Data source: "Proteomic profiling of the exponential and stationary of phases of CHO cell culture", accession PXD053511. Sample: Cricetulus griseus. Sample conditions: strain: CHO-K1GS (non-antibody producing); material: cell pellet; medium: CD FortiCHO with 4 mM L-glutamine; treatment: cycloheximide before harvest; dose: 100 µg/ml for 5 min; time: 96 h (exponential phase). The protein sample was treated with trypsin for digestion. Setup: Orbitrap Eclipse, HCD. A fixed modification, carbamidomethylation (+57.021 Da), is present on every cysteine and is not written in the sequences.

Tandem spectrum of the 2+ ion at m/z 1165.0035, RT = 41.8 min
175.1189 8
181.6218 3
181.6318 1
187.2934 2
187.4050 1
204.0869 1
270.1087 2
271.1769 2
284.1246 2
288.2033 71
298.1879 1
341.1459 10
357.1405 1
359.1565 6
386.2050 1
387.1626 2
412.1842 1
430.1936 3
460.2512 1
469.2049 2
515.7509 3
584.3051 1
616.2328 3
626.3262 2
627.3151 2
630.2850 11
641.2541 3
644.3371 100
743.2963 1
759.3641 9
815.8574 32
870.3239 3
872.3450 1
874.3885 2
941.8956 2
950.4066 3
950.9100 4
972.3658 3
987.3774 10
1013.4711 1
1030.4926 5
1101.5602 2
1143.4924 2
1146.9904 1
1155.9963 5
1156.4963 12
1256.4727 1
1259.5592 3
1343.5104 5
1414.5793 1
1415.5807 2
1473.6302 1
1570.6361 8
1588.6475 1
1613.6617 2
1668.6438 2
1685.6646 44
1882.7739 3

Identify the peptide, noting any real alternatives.
[Acetyl]-SATGAPGDAQGDNDRDDPSGDLR
Assignment confidence: 0.99

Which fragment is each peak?
y1: 175.1189
internal PGD: 270.1087
y2-NH3: 271.1769
b3-H2O: 284.1246
y2: 288.2033
b4-H2O: 341.1459
internal DPSG: 357.1405
b4: 359.1565
y3-NH3: 386.2050
internal DRD: 387.1626
b5-H2O: 412.1842
b5: 430.1936
y4: 460.2512
internal PGDAQ: 469.2049
y6-H2O: 626.3262
y6-NH3: 627.3151
y11 2+: 630.2850
y6: 644.3371
y7: 759.3641
y15 2+: 815.8574
y8: 874.3885
y18-NH3 2+: 941.8956
y18 2+: 950.4066
y18 2+ isotope: 950.9100
y9-NH3: 1013.4711
y9: 1030.4926
parent-H2O 2+: 1155.9963
parent-NH3 2+: 1156.4963
y11: 1259.5592
y13-NH3: 1414.5793
y13-NH3 isotope: 1415.5807
b16: 1570.6361
b17-NH3: 1668.6438
b17: 1685.6646
y18-NH3: 1882.7739

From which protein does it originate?
Acyl-coenzyme A thioesterase 8 (LOC100761464, A0A8C2QIH6), residues 2 to 24; number of other genes with the same peptide: 1.

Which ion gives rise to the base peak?
Peak m/z 644.3371 -> y6: the last 6 residues (PSGDLR), charge 1+.